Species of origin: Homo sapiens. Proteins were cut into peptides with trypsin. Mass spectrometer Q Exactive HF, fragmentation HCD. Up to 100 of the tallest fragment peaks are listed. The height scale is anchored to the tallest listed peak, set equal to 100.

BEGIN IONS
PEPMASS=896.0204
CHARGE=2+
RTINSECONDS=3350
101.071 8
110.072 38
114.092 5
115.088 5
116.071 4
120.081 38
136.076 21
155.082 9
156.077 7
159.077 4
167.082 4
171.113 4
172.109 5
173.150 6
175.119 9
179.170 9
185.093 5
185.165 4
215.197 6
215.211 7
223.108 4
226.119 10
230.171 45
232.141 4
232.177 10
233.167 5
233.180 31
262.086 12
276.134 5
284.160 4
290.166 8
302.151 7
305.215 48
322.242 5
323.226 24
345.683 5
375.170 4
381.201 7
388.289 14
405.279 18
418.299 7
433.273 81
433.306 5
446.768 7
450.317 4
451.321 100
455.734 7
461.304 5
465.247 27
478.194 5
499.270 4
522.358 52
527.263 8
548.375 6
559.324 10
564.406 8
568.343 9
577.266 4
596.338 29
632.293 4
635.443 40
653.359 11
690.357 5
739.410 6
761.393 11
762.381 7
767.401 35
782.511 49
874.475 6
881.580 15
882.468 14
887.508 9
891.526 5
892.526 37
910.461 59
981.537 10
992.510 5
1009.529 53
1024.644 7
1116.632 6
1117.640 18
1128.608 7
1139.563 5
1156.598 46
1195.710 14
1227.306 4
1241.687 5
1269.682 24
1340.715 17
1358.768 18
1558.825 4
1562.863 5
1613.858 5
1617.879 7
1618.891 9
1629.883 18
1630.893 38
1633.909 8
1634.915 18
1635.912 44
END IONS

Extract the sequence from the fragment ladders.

Precursor: m/z 896.0204; charge: 2+; neutral mass: 1790.026 Da.

With water plus a proton (19.018) as the starting point, the y ladder from the C-terminus reads:
y1 451.321: +432.303 = K(+304.21)
y2 522.358: +71.037 = A
y3 635.443: +113.085 = L/I
y4 782.511: +147.068 = F
y5 881.580: +99.069 = V
y6 1024.644: +143.064 = E(+14.02)
y8 1195.710: +171.066 = a gap consistent with G + N
y9 1358.768: +163.058 = Y
Delta (MH+ - last y): 432.27 = Q with the terminal +304.21

b series read N-terminus first; origin at a proton (1.007):
b1 433.273: +432.266 = Q with the terminal +304.21
b2 596.338: +163.065 = Y
b3 653.359: +57.021 = G
b4 767.401: +114.042 = N
b5 910.461: +143.060 = E(+14.02)
b6 1009.529: +99.068 = V
b7 1156.598: +147.069 = F
b8 1269.682: +113.084 = L/I
b9 1340.715: +71.033 = A
Mass difference, last b ion to MH+ minus H2O: 432.31 = K(+304.21)

Match = (tmtpro)-QYGNE(me)VFLAK(tmtpro), mass (calc.) = 1790.022 Da. Note that the steps do not separate L from I.

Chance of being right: 90%
Peak labels: 451.321 -> y1, 433.273 -> b1, 910.461 -> b5, 1009.529 -> b6, 522.358 -> y2, 782.511 -> y4, 305.215 -> cleaved tag, 1156.598 -> b7, 635.443 -> y3, 120.081 -> F immonium, 767.401 -> b4, 596.338 -> b2, 1269.682 -> b8, 136.076 -> Y immonium, 1358.768 -> y9, 405.279 -> a1, 1340.715 -> b9, 881.580 -> y5, 882.468 -> a5, 1195.710 -> y8, 653.359 -> b3, 981.537 -> a6, 887.508 -> prec-NH3 2+, 568.343 -> a2, 101.071 -> Q immonium, 1024.644 -> y6, 1128.608 -> a7, 739.410 -> a4, 1139.563 -> b7-NH3, 1241.687 -> a8, 992.510 -> b6-NH3, 478.194 -> YGNE(me) internal